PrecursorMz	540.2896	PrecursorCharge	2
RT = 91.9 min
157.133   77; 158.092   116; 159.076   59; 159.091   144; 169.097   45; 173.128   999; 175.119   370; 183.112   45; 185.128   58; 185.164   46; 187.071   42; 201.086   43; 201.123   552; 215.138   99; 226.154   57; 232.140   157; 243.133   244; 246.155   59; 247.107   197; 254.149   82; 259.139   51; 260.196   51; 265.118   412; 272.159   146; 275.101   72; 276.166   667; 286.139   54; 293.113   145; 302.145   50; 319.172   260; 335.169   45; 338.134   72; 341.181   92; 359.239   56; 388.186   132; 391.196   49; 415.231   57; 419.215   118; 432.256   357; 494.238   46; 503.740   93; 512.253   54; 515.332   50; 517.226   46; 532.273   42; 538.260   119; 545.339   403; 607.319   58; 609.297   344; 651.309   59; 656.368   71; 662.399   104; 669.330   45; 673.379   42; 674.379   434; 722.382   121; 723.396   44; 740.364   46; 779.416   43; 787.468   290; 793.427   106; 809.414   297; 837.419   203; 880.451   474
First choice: EYLEILGSR (prob. 99%)
Calculated monoisotopic mass: 1078.5659 Da
Precursor mass error: -1.1 ppm
Share of listed intensity explained: 32%
Protein match: DNA gyrase subunit A (gyrA, Q5LRS4)
Position in protein: 493-501
Precursor neutral mass: 1078.565 Da
Stretches of unproven order: E1-Y2, G7-S8
Fragment assignments: 158.09 y1-NH3; 175.12 y1; 265.12 a2; 275.10 b2-H2O; 293.11 b2; 302.15 y3-NH3; 319.17 y3; 388.19 b3-H2O; 415.23 y4-NH3; 432.26 y4; 517.23 b4-H2O; 545.34 y5; 656.37 y6-H2O; 674.38 y6; 787.47 y7

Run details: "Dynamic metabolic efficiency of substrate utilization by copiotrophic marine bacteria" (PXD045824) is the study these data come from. Species in the dataset: Alteromonas macleodii and Ruegeria pomeroyi DSS-3. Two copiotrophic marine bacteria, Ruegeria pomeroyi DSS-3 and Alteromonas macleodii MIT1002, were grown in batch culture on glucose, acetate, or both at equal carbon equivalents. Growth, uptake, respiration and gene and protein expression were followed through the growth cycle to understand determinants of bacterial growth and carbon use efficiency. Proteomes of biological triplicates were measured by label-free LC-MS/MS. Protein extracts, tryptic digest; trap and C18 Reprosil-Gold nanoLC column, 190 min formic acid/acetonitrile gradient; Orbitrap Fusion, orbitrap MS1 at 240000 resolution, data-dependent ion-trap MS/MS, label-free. Experimental condition: strain: DSS-3; material: cells; medium: acetate. The proteins had been digested by trypsin. Data were collected on Orbitrap Fusion.